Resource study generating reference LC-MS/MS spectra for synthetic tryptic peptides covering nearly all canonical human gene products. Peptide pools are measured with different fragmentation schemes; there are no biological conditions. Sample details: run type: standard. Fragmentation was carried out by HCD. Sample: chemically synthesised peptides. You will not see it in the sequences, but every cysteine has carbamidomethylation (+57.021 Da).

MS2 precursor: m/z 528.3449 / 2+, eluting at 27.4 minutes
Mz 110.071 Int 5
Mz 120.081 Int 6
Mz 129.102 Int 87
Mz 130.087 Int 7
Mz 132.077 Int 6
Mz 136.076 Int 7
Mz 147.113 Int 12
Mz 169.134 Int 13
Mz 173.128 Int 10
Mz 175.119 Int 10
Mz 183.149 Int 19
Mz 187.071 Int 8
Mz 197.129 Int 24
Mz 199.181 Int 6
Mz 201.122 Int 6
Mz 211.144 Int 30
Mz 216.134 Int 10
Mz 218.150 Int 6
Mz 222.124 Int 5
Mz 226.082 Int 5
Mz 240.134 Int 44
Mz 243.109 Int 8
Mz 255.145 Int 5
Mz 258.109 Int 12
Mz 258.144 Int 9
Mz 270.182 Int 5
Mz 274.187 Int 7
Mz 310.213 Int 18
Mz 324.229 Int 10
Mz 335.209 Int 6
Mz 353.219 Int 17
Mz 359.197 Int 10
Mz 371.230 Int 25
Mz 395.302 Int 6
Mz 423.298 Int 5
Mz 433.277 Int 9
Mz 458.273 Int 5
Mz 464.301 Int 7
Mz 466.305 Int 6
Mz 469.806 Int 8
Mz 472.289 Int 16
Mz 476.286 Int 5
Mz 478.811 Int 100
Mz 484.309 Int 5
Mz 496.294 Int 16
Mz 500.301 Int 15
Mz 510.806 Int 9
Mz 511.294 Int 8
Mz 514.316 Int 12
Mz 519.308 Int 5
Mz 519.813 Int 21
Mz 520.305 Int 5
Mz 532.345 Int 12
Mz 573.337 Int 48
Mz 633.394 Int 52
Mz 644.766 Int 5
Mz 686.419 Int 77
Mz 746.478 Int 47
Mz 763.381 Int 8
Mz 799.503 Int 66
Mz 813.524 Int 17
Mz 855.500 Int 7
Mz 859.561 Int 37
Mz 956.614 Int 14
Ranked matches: {"VPLITVSKAK": "99%"}
Chemical formula: C49H90N12O13
Calculated monoisotopic mass: 1054.6750 Da
Mass error: +0.2 ppm
Intensity explained: 43%
Bond coverage: 8 of 9
Measured neutral mass: 1054.675 Da
Matched peaks:
y9^2 478.811
y1-H2O 129.102
y6 633.394
y7 746.478
y8 859.561
b2 197.129
b3 310.213
y9 956.614
a2 169.134
y1 147.113
y5 532.345
PLI internal 324.229
y4 433.277
y9-H2O^2 469.806
y1-NH3 130.087
y2-NH3 201.122
y2 218.150
a4 395.302
b4 423.298